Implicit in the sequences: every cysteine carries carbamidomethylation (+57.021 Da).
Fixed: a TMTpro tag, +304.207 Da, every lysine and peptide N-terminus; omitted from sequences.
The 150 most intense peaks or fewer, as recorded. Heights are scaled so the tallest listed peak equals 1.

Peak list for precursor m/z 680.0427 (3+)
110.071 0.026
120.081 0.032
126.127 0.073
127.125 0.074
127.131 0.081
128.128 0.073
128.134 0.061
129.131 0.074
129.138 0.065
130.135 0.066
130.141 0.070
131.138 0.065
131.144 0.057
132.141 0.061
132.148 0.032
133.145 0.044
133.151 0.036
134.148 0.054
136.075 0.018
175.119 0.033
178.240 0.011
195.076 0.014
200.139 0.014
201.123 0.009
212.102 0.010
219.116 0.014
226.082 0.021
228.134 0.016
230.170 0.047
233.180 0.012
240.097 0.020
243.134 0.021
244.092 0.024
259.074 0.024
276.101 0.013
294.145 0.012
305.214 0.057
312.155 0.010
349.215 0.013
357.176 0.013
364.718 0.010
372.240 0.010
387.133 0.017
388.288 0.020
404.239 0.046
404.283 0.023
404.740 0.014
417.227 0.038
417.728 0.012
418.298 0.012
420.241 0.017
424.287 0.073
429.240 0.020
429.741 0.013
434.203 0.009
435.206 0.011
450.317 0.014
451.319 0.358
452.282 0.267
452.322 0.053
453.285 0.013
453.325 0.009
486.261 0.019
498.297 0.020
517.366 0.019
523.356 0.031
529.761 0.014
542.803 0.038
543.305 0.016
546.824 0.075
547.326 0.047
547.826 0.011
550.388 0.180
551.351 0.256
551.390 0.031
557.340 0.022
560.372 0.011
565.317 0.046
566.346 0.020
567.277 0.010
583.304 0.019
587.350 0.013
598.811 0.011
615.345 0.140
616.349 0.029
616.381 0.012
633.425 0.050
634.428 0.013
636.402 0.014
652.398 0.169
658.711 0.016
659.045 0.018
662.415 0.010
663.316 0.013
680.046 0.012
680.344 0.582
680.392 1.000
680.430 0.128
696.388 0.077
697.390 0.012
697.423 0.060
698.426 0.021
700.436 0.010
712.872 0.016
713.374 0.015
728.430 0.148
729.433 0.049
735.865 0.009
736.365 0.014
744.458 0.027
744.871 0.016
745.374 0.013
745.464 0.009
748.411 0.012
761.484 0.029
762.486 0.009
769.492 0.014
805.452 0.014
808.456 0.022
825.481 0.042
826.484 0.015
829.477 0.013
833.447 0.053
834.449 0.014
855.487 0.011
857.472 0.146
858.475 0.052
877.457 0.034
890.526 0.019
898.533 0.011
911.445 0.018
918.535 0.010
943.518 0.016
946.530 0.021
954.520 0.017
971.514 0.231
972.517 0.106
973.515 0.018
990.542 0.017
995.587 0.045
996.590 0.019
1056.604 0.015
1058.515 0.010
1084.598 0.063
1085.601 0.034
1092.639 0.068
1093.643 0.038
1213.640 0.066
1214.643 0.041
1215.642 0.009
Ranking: {"FYLENLEQM[Oxidation]VK": 0.99}
Mods: oxidation on M9 | Calculated monoisotopic mass: 2037.1102 Da | Error: -1.9 ppm | Protein match: Nucleolar complex protein 3 homolog (NOC3L, Q8WTT2) | Protein positions: 307-317 | Species: Homo sapiens
Explained peaks: immonium F 120.081, reporter ion 126.127, reporter ion 127.125, reporter ion 127.131, reporter ion 128.128, reporter ion 128.134, reporter ion 129.131, reporter ion 129.138, reporter ion 130.135, reporter ion 130.141, reporter ion 131.138, reporter ion 131.144, reporter ion 132.141, reporter ion 132.148, reporter ion 133.145, reporter ion 133.151, reporter ion 134.148, immonium Y 136.075, int(NL-CO) 200.139, int(EN-H2O) 226.082, int(NL) 228.134, int(LE) 243.134, int(EN) 244.092, int(QM[Oxidation]) 276.101, cleaved tag 305.214, y(3)^2 349.215, int(LEN) 357.176, a(1) 424.287, y(1) 451.319, b(1) 452.282, y(1)+i 452.322, b(1)+i 453.285, y(1)+2i 453.325, y(2) 550.388, y(2)+i 551.390, a(2) 587.350, b(2) 615.345, b(2)+i 616.349, y(3)-CH4SO 633.425, y(3)-CH4SO+i 634.428, precursor-CH4SO^3 658.711, precursor-CH4SO^3+i 659.045, precursor^3 680.046, y(3) 697.423, y(3)+i 698.426, a(3) 700.436, b(3) 728.430, b(3)+i 729.433, y(4)-CH4SO 761.484, y(4)-CH4SO+i 762.486, y(4)-NH3 808.456, y(4) 825.481, y(4)+i 826.484, a(4) 829.477, b(4) 857.472, b(4)+i 858.475, y(5)-CH4SO 890.526, a(5) 943.518, y(5) 954.520, b(5) 971.514, b(5)+i 972.517, b(5)+2i 973.515, a(6) 1056.604, b(6) 1084.598, b(6)+i 1085.601, b(7) 1213.640, b(7)+i 1214.643, b(7)+2i 1215.642
Probably mixed in: DYLHLPPEIVPATLR, charge 3, m/z 680.06; its peaks: y(1) 175.119, y(5) 557.340, b(2) 583.304, b(3) 696.388, y(7) 769.492, b(4) 833.447, y(8) 898.533, b(5) 946.530, y(9) 995.587, y(10) 1092.639

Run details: The sample is from Homo sapiens. Conditions of this sample: strain: GSC456; material: glioblastoma stem cells; health: glioblastoma; fraction: 04. Enzyme used for proteolysis: trypsin. Measured on Orbitrap Fusion Lumos (HCD).